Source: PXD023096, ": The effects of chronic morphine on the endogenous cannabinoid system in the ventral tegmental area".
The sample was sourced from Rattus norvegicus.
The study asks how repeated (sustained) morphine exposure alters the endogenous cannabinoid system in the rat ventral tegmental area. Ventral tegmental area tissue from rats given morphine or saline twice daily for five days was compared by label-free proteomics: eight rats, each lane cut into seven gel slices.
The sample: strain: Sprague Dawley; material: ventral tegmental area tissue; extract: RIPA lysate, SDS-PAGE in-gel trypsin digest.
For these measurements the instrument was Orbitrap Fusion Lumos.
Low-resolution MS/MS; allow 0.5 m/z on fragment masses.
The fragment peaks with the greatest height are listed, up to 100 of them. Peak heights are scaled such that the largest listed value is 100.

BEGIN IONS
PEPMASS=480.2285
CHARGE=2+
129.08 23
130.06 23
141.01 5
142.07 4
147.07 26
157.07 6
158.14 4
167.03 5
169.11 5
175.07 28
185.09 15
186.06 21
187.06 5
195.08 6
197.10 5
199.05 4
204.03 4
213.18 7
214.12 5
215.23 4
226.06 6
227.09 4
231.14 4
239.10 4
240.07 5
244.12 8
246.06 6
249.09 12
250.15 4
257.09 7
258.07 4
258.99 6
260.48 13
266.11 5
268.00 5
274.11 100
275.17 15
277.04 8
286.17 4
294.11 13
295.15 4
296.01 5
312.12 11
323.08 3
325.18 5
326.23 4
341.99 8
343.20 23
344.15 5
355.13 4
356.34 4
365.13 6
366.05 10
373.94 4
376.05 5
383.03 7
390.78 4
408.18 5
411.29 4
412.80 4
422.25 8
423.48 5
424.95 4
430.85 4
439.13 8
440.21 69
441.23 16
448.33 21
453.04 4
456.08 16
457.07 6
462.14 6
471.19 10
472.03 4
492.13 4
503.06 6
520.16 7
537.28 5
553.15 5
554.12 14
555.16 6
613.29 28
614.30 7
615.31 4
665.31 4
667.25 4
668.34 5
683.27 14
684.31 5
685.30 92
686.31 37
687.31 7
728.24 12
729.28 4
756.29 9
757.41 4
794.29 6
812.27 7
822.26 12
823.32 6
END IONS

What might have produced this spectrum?
  M[Oxidation]EENPPVK, probability 0.99

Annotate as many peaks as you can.
147.07 = y1 +K | 246.06 = y2 +V | 343.20 = y3 +P | 440.21 = y4 +P | 554.12 = y5 +N | 683.27 = y6 +E | 812.27 = y7 +E | 277.04 = b2 +M[Oxidation]E | 520.16 = b4 +EN | 129.08 = y1-18 | 130.06 = y1-17 | 325.18 = y3-18 | 537.28 = y5-17 | 665.31 = y6-18 | 258.99 = b2-18 | 503.06 = b4-17 | 249.09 = a2 | 471.19 = precursor-18^2+ | 441.23 = y4 isotope | 555.16 = y5 isotope | 684.31 = y6 isotope